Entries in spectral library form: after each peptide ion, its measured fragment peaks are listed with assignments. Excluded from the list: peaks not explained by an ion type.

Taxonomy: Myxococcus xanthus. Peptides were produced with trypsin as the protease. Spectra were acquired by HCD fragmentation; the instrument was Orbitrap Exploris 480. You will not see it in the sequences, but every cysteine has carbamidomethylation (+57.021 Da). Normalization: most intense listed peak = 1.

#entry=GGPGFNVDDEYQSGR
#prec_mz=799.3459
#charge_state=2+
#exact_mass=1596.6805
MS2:
pic 269.124 / 0.19 (b4); pic 302.150 / 0.05 (y3-17); pic 319.176 / 0.16 (y3); pic 388.197 / 0.31 (a5); pic 416.193 / 0.29 (b5); pic 447.228 / 0.12 (y4); pic 513.209 / 0.26 (b6-17); pic 530.244 / 0.04 (b6); pic 601.307 / 0.03 (a7); pic 610.298 / 0.17 (y5);
pic 611.293 / 0.06 (b7-18); pic 612.281 / 0.13 (b7-17); pic 629.302 / 0.10 (b7); pic 630.292 / 0.06 (internal PGFNVD); pic 665.299 / 0.03 (y11^2); pic 733.320 / 0.05 (y13-18^2); pic 733.814 / 0.08 (y13-17^2); pic 739.335 / 0.22 (y6); pic 742.325 / 0.76 (y13^2); pic 770.830 / 0.05 (y14^2);
pic 790.353 / 0.11 (precursor-18^2); pic 854.362 / 0.25 (y7); pic 951.385 / 0.04 (y8-18); pic 969.390 / 1.00 (y8); pic 1068.455 / 0.51 (y9); pic 1165.484 / 0.06 (y10-17); pic 1182.503 / 0.83 (y10); pic 1329.578 / 0.21 (y11); pic 1386.599 / 0.27 (y12)
Match confidence: 99%

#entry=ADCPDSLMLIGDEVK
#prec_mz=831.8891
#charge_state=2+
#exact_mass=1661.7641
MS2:
pic 258.089 / 0.02 (internal CP); pic 276.065 / 0.11 (internal DC); pic 282.109 / 0.02 (internal PDS-18); pic 300.119 / 0.06 (internal PDS); pic 302.099 / 0.04 (internal GDE); pic 319.107 / 0.12 (a3); pic 329.092 / 0.02 (b3-18); pic 347.102 / 0.43 (b3); pic 357.213 / 0.03 (y3-18); pic 373.118 / 0.09 (internal DCP);
pic 375.223 / 0.04 (y3); pic 401.168 / 0.02 (internal GDEV); pic 413.205 / 0.03 (internal PDSL); pic 460.146 / 0.03 (internal CPDS); pic 490.252 / 0.05 (y4); pic 544.243 / 0.04 (internal PDSLM); pic 547.273 / 0.52 (y5); pic 646.208 / 0.03 (b6); pic 649.834 / 0.02 (y12-18^2); pic 657.327 / 0.08 (internal PDSLML);
pic 658.842 / 0.18 (y12^2); pic 660.358 / 0.27 (y6); pic 729.852 / 0.08 (y13-18^2); pic 738.858 / 0.27 (y13^2); pic 741.282 / 0.03 (b7-18); pic 759.291 / 0.05 (b7); pic 773.441 / 0.29 (y7); pic 872.332 / 0.02 (b8-18); pic 890.337 / 0.04 (b8); pic 904.480 / 0.45 (y8);
pic 985.408 / 0.02 (b9-18); pic 1003.421 / 0.04 (b9); pic 1017.564 / 0.17 (y9); pic 1104.599 / 0.19 (y10); pic 1116.501 / 0.02 (b10); pic 1219.623 / 0.14 (y11); pic 1298.663 / 0.04 (y12-18); pic 1316.677 / 1.00 (y12); pic 1476.720 / 0.02 (y13)
Match confidence: 99%